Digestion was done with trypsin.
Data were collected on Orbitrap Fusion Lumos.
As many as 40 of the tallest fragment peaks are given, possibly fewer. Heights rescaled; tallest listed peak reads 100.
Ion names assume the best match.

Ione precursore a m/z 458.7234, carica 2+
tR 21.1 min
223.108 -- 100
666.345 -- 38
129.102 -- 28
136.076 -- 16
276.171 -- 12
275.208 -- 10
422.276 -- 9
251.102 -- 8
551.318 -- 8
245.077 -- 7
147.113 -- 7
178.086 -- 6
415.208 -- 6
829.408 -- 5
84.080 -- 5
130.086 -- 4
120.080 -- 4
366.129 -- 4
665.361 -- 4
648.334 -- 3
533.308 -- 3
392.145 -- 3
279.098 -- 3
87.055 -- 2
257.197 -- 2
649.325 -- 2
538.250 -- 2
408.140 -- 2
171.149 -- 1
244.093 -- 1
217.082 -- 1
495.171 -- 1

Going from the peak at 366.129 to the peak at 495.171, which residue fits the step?
The difference is 129.042, which corresponds to glutamate (E), residue mass 129.043.

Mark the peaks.
Imm-K-NH3: 84.080
Imm-F: 120.080
y(1)-H2O: 129.102
y(1)-NH3: 130.086
Imm-Y: 136.076
y(1): 147.113
int N(+0.98)E-CO: 217.082
a(2): 223.108
int N(+0.98)E: 245.077
b(2): 251.102
y(2)-H2O: 257.197
y(2): 275.208
int FK: 276.171
int YN(+0.98): 279.098
b(3): 366.129
int N(+0.98)EF: 392.145
int YN(+0.98)E: 408.140
y(6)^2: 415.208
y(3): 422.276
b(4): 495.171
y(4)-H2O: 533.308
y(4): 551.318
y(5)-H2O: 648.334
y(5)-NH3: 649.325
y(5): 666.345
y(6): 829.408

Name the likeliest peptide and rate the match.
SYN(+0.98)EFKK - 0.99

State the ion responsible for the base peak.
m/z 223.108: a(2), the first 2 residues (SY), charge 1+, minus CO.

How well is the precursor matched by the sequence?
Calculated m/z 458.7242 implies an error of -1.7 ppm.

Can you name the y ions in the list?
y1, y2, y3, y4, y5 and y6.